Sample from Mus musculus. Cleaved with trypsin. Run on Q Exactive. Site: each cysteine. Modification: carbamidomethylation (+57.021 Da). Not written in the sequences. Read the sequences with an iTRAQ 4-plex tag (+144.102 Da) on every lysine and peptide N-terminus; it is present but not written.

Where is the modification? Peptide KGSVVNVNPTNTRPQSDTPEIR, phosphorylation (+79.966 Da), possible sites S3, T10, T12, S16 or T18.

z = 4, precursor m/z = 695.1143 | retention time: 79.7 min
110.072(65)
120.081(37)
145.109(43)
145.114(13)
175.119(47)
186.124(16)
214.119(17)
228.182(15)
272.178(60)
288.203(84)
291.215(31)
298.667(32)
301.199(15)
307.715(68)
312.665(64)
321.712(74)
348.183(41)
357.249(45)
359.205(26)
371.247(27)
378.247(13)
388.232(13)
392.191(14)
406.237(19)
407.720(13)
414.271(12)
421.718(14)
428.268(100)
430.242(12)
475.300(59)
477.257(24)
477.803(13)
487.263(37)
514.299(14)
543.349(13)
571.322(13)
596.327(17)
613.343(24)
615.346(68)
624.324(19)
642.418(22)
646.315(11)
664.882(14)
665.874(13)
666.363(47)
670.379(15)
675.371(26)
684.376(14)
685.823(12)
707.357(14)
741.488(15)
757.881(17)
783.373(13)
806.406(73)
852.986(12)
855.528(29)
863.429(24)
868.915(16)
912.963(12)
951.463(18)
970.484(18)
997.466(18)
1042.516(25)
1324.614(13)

Fits S3, not T10: b6++ at 477.257, y14++ at 806.406 and y15++ at 863.429. Supporting ion data: b6++ at 477.257, y14++ at 806.406 and y15++ at 863.429. Fit: S3, not T12. The observation of y14++ at 806.406, y15++ at 863.429 and y9 at 1042.516 is consistent with S3 and inconsistent with S16. The modified site is S3, giving KGS[+79.9663]VVNVNPTNTRPQSDTPEIR.

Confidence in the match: confident
Fragment ions:
  428.27 b6-H3PO4++
  288.20 y2
  321.71 b4-H3PO4++
  806.41 y14++
  615.35 y5
  272.18 b3-H3PO4++
  175.12 y1
  145.11 whole tag
  855.53 b6-H3PO4
  371.25 b5-H3PO4++
  1042.52 y9
  863.43 y15++
  477.26 b6++
  642.42 b4-H3PO4
  214.12 int. VN
  757.88 y13++
  186.12 int. VN-CO
  741.49 b5-H3PO4
  707.36 y12++
  514.30 y4
  477.80 b7-H3PO4++
  543.35 b3-H3PO4
  912.96 y16++